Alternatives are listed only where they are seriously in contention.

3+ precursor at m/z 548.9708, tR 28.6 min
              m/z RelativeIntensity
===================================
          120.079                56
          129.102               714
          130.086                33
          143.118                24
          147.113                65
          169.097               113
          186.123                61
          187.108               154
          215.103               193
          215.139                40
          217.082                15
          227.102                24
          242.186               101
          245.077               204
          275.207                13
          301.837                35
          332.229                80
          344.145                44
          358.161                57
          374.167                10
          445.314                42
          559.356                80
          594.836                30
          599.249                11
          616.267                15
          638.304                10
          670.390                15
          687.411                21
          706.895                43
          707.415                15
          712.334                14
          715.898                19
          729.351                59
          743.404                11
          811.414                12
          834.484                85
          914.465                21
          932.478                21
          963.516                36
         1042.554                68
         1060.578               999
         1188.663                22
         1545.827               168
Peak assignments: 147.11: y1 | 275.21: y2 | 332.23: y3 | 445.31: y4 | 559.36: y5 | 687.41: y6 | 834.48: y7 | 963.52: y8 | 1060.58: y9 | 1188.66: y10 | 594.84: y10²⁺ | 715.90: y12²⁺ | 1545.83: y13 | 215.10: b2 | 344.15: b3 | 811.41: b7 | 129.10: y1-H2O | 130.09: y1-NH3 | 670.39: y6-NH3 | 1042.55: y9-H2O | 706.90: y12-H2O²⁺ | 187.11: a2 | 186.12: internal GK | 217.08: internal DE-CO | 227.10: internal PE | 242.19: internal LK | 245.08: internal DE | 358.16: internal DEL | 729.35: internal PEFQNI | 120.08: Imm-F
Proposed peptide: VDELKPEFQNIGKK
ID confidence: 99%
PTMs: none | Theoretical neutral mass: 1643.8883 Da | Share of listed intensity explained: 91% | Taxon: Sordaria macrospora

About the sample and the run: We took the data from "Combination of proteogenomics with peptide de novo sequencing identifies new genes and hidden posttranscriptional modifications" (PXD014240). Organism of origin: Sordaria macrospora. The sample: strain: R19027 (wild type); genotype: wild type; genome: PRJNA391581; material: mycelium; time: 7 days; medium: BMM liquid medium; method: trypsin digestion, pH 8. Proteolysis: trypsin.